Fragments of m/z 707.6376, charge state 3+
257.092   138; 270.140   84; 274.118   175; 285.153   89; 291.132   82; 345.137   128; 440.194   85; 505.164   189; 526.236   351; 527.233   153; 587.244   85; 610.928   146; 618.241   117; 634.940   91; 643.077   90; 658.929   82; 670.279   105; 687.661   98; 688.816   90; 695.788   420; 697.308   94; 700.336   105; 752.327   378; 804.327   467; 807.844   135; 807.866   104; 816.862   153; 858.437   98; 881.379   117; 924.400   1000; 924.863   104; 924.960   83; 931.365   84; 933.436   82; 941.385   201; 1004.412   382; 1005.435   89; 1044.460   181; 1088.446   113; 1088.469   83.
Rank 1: LC[Carbamidomethyl]SEQLSSQFHYDYGMR (99%)
Chemical formula: C91H133N25O30S2 | Monoisotopic mass: 2119.9092 Da | Bond coverage: 8 of 16 | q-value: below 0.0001 | Residues whose order the peaks leave open: S3-Q5, S7-Q9, Y12-D13, Y14-R17
Matched peaks: b2 at 274.118; internal-SEQ at 345.137; internal-C[Carbamidomethyl]SEQ at 505.164; y4 at 526.236; b5 at 618.241; y11^2+ at 695.788; y12^2+ at 752.327; y6 at 804.327; y13-17^2+ at 807.844; y15^2+ at 924.400; y7 at 941.385; y16^2+ at 1004.412; y8 at 1088.469

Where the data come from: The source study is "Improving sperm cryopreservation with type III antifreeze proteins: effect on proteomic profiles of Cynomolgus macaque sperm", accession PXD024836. Protease: trypsin. MS/MS acquired on timsTOF Pro.